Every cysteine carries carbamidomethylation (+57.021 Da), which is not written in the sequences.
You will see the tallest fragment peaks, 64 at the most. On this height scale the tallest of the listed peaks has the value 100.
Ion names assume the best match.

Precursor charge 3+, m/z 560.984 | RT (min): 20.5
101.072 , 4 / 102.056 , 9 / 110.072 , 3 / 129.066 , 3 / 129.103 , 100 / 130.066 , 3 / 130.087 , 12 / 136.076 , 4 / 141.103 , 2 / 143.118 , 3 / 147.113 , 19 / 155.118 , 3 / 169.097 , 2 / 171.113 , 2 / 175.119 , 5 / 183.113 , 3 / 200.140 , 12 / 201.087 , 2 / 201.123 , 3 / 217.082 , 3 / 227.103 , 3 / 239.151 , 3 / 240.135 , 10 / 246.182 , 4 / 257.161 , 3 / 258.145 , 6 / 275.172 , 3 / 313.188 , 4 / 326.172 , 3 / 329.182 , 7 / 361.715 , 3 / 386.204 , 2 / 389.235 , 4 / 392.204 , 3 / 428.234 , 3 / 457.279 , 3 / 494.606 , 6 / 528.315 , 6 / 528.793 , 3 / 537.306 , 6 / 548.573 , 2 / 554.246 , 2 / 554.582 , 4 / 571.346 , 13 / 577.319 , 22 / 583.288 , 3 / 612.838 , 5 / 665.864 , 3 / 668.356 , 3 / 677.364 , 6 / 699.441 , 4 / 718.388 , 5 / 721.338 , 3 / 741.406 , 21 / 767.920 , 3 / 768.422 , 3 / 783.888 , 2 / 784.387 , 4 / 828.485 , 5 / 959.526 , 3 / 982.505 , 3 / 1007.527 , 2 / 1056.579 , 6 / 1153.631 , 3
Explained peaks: y1 (147.113), y2 (246.182), y5 (571.346), y6 (699.441), y7 (828.485), y8 (959.526), y9 (1056.579), y9^2 (528.793), y10 (1153.631), y10^2 (577.319), y11^2 (612.838), y12^2 (677.364), y13^2 (741.406), y13^3 (494.606), y14^3 (537.306), b2 (200.140), b4 (457.279), b5 (528.315), b6^2 (313.188), b7^2 (361.715), b9 (982.505), b13^2 (718.388), b14^2 (767.920), y1-H2O (129.103), y1-NH3 (130.087), y12-H2O^2 (668.356), b2-NH3 (183.113), internal AP-CO (141.103), internal AP (169.097), internal EA (201.087), internal PE (227.103), internal KE-H2O (240.135), internal KE (258.145), internal PEV (326.172), internal KEA (329.182), internal PPMEK (583.288), imm. E (102.056), b14^2 13C (768.422)
Candidate peptides:
1) AKKEAPPMEKPEVVK (confident)
Chemical formula: C75H129N19O22S
Explained intensity: 81%
Protein match: Small ribosomal subunit protein uS19 (RPS15, P62841)
Location: 63-77
Taxon: Homo sapiens
Observed mass: 1679.930 Da

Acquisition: The sample was obtained from Homo sapiens. Enzymatic digestion was performed using trypsin. How were the ions fragmented? By HCD.